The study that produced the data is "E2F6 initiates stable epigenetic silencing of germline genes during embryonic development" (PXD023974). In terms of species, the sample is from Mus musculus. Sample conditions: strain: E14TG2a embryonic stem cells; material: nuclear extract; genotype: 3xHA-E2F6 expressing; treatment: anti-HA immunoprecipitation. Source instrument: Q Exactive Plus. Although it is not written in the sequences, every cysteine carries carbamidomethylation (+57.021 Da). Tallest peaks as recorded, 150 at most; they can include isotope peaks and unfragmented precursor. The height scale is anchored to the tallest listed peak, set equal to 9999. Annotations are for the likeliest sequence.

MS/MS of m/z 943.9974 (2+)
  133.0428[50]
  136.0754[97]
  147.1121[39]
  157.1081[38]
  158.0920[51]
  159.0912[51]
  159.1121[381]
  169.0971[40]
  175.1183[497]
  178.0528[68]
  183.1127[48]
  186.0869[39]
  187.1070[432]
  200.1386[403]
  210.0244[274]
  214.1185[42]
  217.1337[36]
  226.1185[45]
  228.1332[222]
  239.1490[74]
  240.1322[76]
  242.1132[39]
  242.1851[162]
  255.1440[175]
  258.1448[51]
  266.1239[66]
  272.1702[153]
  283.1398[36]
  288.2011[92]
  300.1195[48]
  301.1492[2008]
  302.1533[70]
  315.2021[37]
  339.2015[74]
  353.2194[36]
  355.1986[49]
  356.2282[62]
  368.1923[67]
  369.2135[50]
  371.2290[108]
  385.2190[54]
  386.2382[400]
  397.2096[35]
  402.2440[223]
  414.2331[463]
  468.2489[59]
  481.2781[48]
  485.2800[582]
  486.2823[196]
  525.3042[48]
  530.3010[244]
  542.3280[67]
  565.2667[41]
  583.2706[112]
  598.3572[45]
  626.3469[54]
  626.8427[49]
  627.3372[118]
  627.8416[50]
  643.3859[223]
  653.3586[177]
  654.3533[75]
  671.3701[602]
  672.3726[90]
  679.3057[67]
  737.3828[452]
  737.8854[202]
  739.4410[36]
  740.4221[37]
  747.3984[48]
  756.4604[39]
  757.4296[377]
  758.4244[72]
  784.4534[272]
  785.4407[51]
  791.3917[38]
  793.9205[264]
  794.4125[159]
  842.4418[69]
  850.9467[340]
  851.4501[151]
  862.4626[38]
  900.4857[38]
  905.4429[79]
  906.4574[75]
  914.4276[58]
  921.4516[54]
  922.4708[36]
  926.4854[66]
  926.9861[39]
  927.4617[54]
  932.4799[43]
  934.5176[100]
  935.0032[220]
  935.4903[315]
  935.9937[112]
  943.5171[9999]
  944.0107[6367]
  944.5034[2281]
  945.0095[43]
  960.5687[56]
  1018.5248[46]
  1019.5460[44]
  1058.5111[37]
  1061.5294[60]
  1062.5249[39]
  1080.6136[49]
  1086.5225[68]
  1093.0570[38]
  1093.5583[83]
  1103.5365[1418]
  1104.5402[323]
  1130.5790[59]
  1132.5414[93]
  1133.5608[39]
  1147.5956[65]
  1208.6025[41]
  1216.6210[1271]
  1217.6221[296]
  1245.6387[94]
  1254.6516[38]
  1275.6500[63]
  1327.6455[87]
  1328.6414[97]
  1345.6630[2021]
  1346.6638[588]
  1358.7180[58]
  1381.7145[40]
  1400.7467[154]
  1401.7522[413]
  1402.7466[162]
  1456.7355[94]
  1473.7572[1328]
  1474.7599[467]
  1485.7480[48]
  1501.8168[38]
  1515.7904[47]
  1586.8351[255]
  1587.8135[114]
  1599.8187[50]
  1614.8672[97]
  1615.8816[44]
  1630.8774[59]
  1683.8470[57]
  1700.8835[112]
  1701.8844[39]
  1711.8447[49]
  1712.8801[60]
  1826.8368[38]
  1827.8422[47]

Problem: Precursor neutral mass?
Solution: Neutral mass: 1885.980 Da; formula: (m/z − 1.00728) × 2.

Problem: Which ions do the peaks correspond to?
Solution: 175.1183 = y1; 288.2011 = y2; 402.2440 = y3; 530.3010 = y4; 643.3859 = y5; 757.4296 = y6; 1103.5365 = y8; 1216.6210 = y9; 1345.6630 = y10; 1473.7572 = y11; 737.3828 = y11 2+; 1586.8351 = y12; 793.9205 = y12 2+; 1700.8835 = y13; 850.9467 = y13 2+; 900.4857 = y14 2+; 187.1070 = b2; 301.1492 = b3; 414.2331 = b4; 542.3280 = b5; 671.3701 = b6; 784.4534 = b7; 1485.7480 = b12; 1712.8801 = b14; 157.1081 = y1-H2O; 158.0920 = y1-NH3; 385.2190 = y3-NH3; 1327.6455 = y10-H2O; 1328.6414 = y10-NH3; 1456.7355 = y11-NH3; 1683.8470 = y13-NH3; 169.0971 = b2-H2O; 283.1398 = b3-H2O; 397.2096 = b4-NH3; 525.3042 = b5-NH3; 653.3586 = b6-H2O; 927.4617 = b8-NH3; 791.3917 = b13-H2O 2+; 159.1121 = a2; 386.2382 = a4; 756.4604 = a7; 935.4903 = precursor-NH3 2+; 200.1386 = int(NI-CO); 214.1185 = int(VN); 228.1332 = int(NI); 240.1322 = int(KE-H2O); 242.1851 = int(IK); 258.1448 = int(KE); 353.2194 = int(IKE-H2O); 356.2282 = int(NIK); 371.2290 = int(IKE); 133.0428 = imm(C(cam)); 159.0912 = imm(W); 302.1533 = b3 isotope; 654.3533 = b6-H2O isotope; 672.3726 = b6 isotope; 737.8854 = y11 2+ isotope; 758.4244 = y6 isotope; 794.4125 = y12 2+ isotope; 851.4501 = y13 2+ isotope; 935.9937 = precursor-NH3 2+ isotope; 1104.5402 = y8 isotope; 1217.6221 = y9 isotope; 1346.6638 = y10 isotope; 1474.7599 = y11 isotope; 1587.8135 = y12 isotope; 1701.8844 = y13 isotope

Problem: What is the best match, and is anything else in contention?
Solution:
- SVNIKEICWNLQNIR, 0.99

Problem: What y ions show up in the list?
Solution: y1, y2, y3, y4, y5, y6, y8, y9, y10, y11, y12, y13 and y14.